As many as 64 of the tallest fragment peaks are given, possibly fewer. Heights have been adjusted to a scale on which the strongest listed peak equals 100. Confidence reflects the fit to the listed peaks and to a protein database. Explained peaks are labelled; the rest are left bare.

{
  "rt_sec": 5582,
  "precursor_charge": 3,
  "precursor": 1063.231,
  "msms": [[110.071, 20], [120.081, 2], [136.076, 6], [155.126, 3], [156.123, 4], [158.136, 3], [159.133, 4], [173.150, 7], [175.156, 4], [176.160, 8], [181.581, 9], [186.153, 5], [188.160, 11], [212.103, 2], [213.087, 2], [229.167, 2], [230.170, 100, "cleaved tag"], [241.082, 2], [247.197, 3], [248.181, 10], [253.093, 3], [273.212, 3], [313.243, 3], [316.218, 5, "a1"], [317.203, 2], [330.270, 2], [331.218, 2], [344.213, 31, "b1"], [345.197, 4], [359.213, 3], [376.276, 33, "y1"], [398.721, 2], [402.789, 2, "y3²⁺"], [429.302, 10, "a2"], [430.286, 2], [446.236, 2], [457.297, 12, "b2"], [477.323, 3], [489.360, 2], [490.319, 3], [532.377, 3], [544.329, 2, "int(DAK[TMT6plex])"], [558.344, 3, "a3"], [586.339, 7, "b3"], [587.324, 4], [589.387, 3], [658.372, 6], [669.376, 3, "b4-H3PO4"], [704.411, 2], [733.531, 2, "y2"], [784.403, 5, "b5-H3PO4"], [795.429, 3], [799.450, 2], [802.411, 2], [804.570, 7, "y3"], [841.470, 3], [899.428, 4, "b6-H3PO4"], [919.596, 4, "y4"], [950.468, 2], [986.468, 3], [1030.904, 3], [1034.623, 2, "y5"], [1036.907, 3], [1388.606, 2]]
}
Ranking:
  [TMT6plex]-NIET[Phospho]DDEEETLVVK[TMT6plex]DDAK[TMT6plex]K[TMT6plex], 0.50
  [TMT6plex]-NIETDDEEET[Phospho]LVVK[TMT6plex]DDAK[TMT6plex]K[TMT6plex], 0.45
Positional isomers that this scan does not fully resolve.
Protein: Mature parasite-infected erythrocyte surface antigen (PF3D7_0500800, Q8I492)
Protein's organism: Plasmodium falciparum

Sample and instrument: The biological source of the sample is Plasmodium falciparum 3D7. Recorded for this sample: strain: 3D7 DiCre PP7-HA:loxP; material: schizonts (saponin-lysed parasite pellet); medium: RPMI 1640 with Albumax II in human erythrocytes; extract: SMOAC phosphopeptide enrichment, basic reversed-phase fractionation; tmt channels: vehicle (DMSO) vs rapamycin-induced PP7 disruption, 5 each; fraction: fraction 4. The digest was prepared with trypsin. The instrument in this experiment was Orbitrap Eclipse; ions were fragmented by HCD.